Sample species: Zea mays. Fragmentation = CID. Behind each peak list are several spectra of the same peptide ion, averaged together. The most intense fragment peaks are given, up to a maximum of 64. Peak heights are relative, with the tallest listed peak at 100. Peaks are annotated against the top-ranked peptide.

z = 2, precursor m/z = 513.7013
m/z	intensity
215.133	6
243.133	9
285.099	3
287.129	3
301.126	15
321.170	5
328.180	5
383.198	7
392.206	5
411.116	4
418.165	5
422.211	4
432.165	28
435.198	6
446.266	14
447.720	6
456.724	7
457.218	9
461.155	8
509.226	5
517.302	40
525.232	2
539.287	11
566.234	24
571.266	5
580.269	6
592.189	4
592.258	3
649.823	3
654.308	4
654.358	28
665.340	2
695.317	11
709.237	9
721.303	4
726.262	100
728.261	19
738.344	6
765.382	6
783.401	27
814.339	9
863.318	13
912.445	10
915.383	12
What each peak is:
ion	m/z
y3	435.198
y4	566.234
y5	726.262
y6	863.318
y6^2	432.165
b2	301.126
b3	461.155
b4	592.189
y2-NH3	287.129
y3-NH3	418.165
y5-NH3	709.237
Top candidate: YHC[Carbamidomethyl]MMER (prob. 99%)
Modified residues: carbamidomethylation on C3 | Chemical formula: C41H63N13O12S3 | Explained intensity: 42% | Order not fixed by the main ion series: M5-R7